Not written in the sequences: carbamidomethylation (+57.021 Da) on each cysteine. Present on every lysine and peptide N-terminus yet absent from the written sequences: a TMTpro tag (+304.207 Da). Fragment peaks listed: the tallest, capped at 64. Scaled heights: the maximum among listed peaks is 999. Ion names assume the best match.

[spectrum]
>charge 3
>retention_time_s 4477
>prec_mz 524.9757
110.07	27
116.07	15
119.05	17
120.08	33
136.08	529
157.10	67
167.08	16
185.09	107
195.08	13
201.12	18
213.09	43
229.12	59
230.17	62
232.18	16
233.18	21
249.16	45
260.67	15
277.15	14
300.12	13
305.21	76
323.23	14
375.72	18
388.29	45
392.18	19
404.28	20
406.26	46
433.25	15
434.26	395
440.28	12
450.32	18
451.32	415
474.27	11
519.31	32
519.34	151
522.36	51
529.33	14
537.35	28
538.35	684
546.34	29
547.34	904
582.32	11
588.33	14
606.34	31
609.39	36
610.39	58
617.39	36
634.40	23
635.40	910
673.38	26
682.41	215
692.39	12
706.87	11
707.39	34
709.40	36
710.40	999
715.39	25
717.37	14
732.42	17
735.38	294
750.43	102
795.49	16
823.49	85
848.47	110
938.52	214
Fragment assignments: imm Y (136.08); PS-CO internal (157.10); PS-H2O internal (167.08); PS internal (185.09); ID-CO internal (201.12); DP internal (213.09); ID internal (229.12); LY-CO internal (249.16); y2-H2O++ (260.67); LY internal (277.15); DPS internal (300.12); cleaved tag (305.21); y4++ (375.72); YID internal (392.18); a1 (406.26); b1 (434.26); y1 (451.32); a2 (519.34); b2-H2O (529.33); y2 (538.35); b2 (547.34); y3-H2O (617.39); y3 (635.40); a3 (682.41); b3-H2O (692.39); b3 (710.40); y4-H2O (732.42); y4 (750.43); a4 (795.49); b4 (823.49); b5 (938.52)
Hits:
1. ELYIDPSK 0.99
Modified residues: only the fixed ones
Chemical formula: C60[13C]14H119N11[15N]4O21
Precursor mass error: -0.2 ppm
Intensity explained: 84%
Backbone bonds with an ion: 7 of 7
Protein: Negative regulator of ubiquitin-like proteins 1 (Nub1, A0ABK0LZ87)
Location: 378-385
Measured neutral mass: 1571.905 Da
Stretches of unproven order: none
Looks chimeric with: VDSEILSAK (3+), giving b2 (519.31); y2 (522.36); b3 (606.34); y3 (609.39); b4 (735.38); b5 (848.47)

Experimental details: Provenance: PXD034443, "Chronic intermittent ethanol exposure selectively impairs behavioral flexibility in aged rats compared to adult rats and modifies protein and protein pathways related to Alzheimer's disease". Organism of origin: Rattus norvegicus. Recorded for this sample: material: hippocampus; time: young adult (8 weeks old at start); tmt mix: ethanol gavage and water gavage rats; fraction: 1. Protein digestion was performed with trypsin. The instrument in this experiment was Q Exactive HF.